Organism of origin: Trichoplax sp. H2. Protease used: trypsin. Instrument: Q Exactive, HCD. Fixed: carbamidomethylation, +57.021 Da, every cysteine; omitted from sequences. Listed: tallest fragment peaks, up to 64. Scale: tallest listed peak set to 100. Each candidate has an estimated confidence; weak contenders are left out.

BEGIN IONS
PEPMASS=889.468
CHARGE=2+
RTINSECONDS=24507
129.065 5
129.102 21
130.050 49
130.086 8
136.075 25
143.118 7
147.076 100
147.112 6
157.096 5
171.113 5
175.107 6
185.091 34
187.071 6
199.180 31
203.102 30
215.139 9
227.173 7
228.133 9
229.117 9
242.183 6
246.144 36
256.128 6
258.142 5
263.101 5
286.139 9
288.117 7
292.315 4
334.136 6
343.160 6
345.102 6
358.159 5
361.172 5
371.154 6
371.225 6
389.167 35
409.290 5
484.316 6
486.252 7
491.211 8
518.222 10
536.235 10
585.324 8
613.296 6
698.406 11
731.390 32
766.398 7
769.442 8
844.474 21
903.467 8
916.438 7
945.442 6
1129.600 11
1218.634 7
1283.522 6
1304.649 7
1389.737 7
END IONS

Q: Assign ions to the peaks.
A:
129.065  y1-H2O
130.050  y1-NH3
143.118  int(AV-CO)
147.076  y1
171.113  int(AV)
175.107  a2
185.091  b2-H2O
187.071  int(AD)
203.102  b2
228.133  y2-H2O
229.117  y2-NH3
242.183  int(IK)
246.144  y2
256.128  b3-H2O
258.142  int(KE)
263.101  int(DF)
286.139  int(DAV)
288.117  int(TAD)
334.136  int(ADF)
343.160  y3-H2O
358.159  int(EID)
361.172  y3
371.154  b4-H2O
371.225  int(IKE)
389.167  b4
486.252  int(KEID)
491.211  int(DFID)
518.222  b5-H2O
536.235  b5
731.390  y6
844.474  y7
916.438  b9-H2O
1129.600  y10

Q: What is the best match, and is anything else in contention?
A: TTADFIDAVIKEIDVQ (0.99)

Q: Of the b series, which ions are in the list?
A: b2, b4 and b5.